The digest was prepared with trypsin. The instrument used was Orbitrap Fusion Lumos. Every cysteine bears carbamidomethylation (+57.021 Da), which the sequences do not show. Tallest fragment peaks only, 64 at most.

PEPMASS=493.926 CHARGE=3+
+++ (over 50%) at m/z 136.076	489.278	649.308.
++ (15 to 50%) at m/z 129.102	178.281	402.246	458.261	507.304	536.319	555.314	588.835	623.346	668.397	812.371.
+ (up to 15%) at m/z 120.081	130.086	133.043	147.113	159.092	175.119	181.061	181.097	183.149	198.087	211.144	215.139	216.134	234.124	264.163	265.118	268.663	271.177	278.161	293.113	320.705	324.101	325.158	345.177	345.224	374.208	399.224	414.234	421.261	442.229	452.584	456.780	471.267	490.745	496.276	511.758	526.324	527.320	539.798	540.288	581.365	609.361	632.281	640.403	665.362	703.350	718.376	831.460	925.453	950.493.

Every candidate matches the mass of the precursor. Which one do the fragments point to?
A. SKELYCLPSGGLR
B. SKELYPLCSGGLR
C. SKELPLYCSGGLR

Final answer: C, SKELPLYCSGGLR. Number of matched b and y ions: 8 for A, 12 for B and 16 for C.

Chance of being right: 99%
Labelled peaks: {"136.08": "Y immonium", "649.31": "y6", "489.28": "y5", "812.37": "y7", "668.40": "b6", "402.25": "y4", "458.26": "b4", "555.31": "b5", "175.12": "y1", "133.04": "C(cam) immonium", "183.15": "int LP-CO", "211.14": "int LP", "640.40": "a6", "216.13": "b2", "511.76": "y9²⁺", "831.46": "b7", "325.16": "y6²⁺", "632.28": "y6-NH3", "345.22": "y3", "278.16": "b5²⁺", "925.45": "y8", "345.18": "b3", "374.21": "int PLY", "527.32": "a5", "324.10": "int YC", "271.18": "y2-NH3", "471.27": "y5-H2O"}